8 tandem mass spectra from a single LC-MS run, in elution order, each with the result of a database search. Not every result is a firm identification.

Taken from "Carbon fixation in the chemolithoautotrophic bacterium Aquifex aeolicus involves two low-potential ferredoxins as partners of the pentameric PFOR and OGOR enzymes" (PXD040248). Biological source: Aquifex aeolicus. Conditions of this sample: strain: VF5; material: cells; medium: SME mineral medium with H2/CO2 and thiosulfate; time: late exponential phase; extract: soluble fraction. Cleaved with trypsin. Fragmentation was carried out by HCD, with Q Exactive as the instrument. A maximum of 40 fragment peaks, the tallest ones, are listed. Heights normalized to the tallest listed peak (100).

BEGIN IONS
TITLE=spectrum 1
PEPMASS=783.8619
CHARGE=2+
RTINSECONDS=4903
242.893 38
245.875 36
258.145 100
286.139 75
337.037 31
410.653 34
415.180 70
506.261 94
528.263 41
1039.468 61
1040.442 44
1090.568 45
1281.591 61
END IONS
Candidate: [Carbamidomethyl]-VEELSSEETPDFK
Assignment confidence: speculative, 35%
Alternatives: something unlisted (fair, 65%)
Annotation:
258.145  a_2
506.261  y_4
286.139  b_2
415.180  b_3
1039.468  y_9
1281.591  y_11
528.263  b_4

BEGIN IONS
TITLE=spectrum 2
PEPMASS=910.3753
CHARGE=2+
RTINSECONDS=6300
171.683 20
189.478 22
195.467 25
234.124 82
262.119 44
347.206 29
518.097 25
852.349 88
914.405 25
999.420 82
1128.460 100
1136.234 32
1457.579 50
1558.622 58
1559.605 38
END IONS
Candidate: NFTDDVEFSC[Carbamidomethyl]E[Methyl]DATR
Assignment confidence: speculative, 20%
Alternatives: NFTDDVEFSC[Carbamidomethyl]ED[Methyl]ATR (speculative, 20%); something unlisted (tentative, 60%)
The fragments leave the site open.
Annotation under the best match:
1128.460  y_9
852.349  y_7
234.124  a_2
999.420  y_8
1558.622  y_13
1457.579  y_12
262.119  b_2
347.206  y_3

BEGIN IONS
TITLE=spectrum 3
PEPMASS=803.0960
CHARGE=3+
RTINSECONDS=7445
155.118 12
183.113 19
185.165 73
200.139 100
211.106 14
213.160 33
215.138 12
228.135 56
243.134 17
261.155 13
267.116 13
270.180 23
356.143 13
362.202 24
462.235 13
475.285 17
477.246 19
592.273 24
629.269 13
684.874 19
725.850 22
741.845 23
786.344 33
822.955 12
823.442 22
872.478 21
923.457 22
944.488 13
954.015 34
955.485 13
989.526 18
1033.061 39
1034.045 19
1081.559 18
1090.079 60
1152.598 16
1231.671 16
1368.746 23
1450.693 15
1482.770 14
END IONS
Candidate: NLNSAYVYLHTEGEKLVITGGK at M+1
Assignment confidence: firm, 99%
Residues the ladder does not order: N1-L2, Y8-L9, T11-V17, G20-K22
Annotation:
200.139  a_2
185.165  internal LV-CO
1090.079  y_20²⁺
228.135  b_2
1033.061  y_19²⁺
954.015  y_17²⁺
213.160  internal LV
362.202  y_4
1368.746  y_13
872.478  y_16²⁺
684.874  y_13²⁺
989.526  y_18²⁺
1081.559  y_20-NH3²⁺
475.285  y_5
1231.671  y_12
211.106  b_2-NH3
261.155  y_3
822.955  y_15²⁺
215.138  internal IT

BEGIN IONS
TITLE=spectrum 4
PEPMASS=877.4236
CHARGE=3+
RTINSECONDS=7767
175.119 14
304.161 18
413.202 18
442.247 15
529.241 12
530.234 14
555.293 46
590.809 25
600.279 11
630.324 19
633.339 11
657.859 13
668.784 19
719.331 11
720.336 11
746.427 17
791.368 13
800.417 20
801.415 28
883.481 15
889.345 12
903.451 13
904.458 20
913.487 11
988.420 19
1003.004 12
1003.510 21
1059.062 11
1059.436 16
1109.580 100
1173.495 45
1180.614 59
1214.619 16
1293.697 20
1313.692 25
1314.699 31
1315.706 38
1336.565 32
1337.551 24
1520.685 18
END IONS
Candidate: DLYHAC[Carbamidomethyl]EVANYIAPEHLEVMVR at M+1
Assignment confidence: firm, 99%
Residues the ladder does not order: D1-H4, C6-E7, P14-E15, E18-V21
Annotation:
1109.580  y_9
1180.614  y_10
555.293  y_9²⁺
1173.495  b_10
1336.565  b_11
590.809  y_10²⁺
1293.697  y_11
988.420  b_8
668.784  b_11²⁺
1520.685  b_13
746.427  y_6
883.481  y_7
442.247  y_7²⁺
530.234  b_9²⁺
175.119  y_1
889.345  b_7
529.241  b_4
633.339  y_5
600.279  b_5

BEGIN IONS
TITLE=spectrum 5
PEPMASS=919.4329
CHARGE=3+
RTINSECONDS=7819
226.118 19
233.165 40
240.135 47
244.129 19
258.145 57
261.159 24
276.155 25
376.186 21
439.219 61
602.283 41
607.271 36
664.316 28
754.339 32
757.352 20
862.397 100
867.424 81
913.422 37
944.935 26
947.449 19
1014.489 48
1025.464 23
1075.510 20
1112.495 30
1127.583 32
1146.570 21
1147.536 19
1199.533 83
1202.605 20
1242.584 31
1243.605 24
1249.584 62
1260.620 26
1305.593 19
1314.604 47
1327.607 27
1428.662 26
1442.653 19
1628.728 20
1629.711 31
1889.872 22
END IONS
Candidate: KESFDFIFIDADKSSYPYYYEK at M+1
Assignment confidence: firm, 99%
Residues the ladder does not order: K1-E2, S3-D5, P17-Y18, E21-K22
Annotation:
862.397  y_6
1199.533  y_9
867.424  b_7
1249.584  y_20²⁺
439.219  y_3
258.145  b_2
1014.489  b_8
240.135  b_2-H2O
602.283  y_4
233.165  internal FI-CO
913.422  p-NH3³⁺
607.271  b_5
754.339  b_6
1127.583  b_9
1242.584  b_10
1112.495  y_8
664.316  y_10²⁺
1327.607  y_10
944.935  y_15²⁺
1428.662  b_12
276.155  y_2
261.159  internal FI
1025.464  y_7
376.186  internal DFI
1628.728  y_13
757.352  y_12²⁺
1442.653  y_11
1305.593  y_21-NH3²⁺
947.449  b_16²⁺
244.129  internal DK

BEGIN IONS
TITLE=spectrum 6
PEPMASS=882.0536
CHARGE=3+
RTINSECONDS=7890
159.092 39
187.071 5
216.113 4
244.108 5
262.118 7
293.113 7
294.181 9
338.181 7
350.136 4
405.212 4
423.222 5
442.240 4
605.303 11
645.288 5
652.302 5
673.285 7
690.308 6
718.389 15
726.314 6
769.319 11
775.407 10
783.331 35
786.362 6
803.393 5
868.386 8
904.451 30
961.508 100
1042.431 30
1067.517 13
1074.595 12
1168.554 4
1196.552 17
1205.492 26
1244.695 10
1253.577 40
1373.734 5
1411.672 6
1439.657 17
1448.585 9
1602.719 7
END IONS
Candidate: RGDIYLGEYEGWYC[Carbamidomethyl]VGC[Propionamide]EEFK
Assignment confidence: fair, 75%
Alternatives: something unlisted (speculative, 25%)
Annotation:
1253.577  b_11
159.092  imm(W)
783.331  y_6
1042.431  y_8
904.451  b_8
1205.492  y_9
1196.552  b_10
1439.657  b_12
718.389  b_6
1067.517  b_9
605.303  b_5
775.407  b_7
294.181  y_2
1448.585  y_11
293.113  internal EY
1602.719  b_13
726.314  y_5
423.222  y_3
244.108  internal GW
187.071  internal GE
350.136  internal GEY
405.212  y_3-H2O
216.113  internal GW-CO
1168.554  a_10
442.240  b_4

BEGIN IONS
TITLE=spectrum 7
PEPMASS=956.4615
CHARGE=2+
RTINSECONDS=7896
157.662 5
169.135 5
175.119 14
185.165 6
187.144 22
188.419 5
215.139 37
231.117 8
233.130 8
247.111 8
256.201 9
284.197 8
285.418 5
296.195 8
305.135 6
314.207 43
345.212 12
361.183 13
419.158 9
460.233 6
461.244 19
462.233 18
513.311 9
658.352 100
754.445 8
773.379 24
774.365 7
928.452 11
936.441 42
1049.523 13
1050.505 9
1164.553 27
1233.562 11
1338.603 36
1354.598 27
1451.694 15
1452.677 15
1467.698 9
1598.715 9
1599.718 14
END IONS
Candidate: TLVM[Oxidation]IC[Propionamide]DIYDPVTGER
Assignment confidence: good, 90%
Precursor error: -1.7 ppm
Residues the ladder does not order: T1-L2, P11-V12, G14-E15
Annotation:
658.352  y_6
314.207  b_3
936.441  y_8
215.139  b_2
1338.603  y_11
1164.553  y_10
773.379  y_7
187.144  a_2
461.244  b_4
462.233  y_4
1451.694  y_12
1599.718  y_13 13C
175.119  y_1
1049.523  y_9
361.183  y_3
1598.715  y_13
247.111  internal VM[Oxidation]
296.195  b_3-H2O

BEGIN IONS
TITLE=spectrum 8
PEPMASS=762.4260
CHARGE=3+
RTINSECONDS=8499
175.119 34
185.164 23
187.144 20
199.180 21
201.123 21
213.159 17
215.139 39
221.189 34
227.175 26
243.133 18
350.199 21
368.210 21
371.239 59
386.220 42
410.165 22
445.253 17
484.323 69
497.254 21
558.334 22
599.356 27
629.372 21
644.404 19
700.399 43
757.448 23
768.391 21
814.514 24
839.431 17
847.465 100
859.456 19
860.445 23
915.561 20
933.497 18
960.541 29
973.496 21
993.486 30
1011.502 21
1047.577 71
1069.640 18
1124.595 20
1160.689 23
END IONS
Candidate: DGPSAGVAIATALLSLFTDIPVR at M+1
Assignment confidence: firm, 99%
Residues the ladder does not order: D1-I9, T11-A12, P21-V22
Annotation:
847.465  y_7
1047.577  y_9
484.323  y_4
371.239  y_3
700.399  y_6
175.119  y_1
993.486  b_12-H2O
960.541  y_8
599.356  y_5
227.175  internal LL
1160.689  y_10
410.165  b_5-H2O
1011.502  b_12
201.123  internal LS
199.180  internal LL-CO
768.391  b_9
1124.595  b_13
839.431  b_10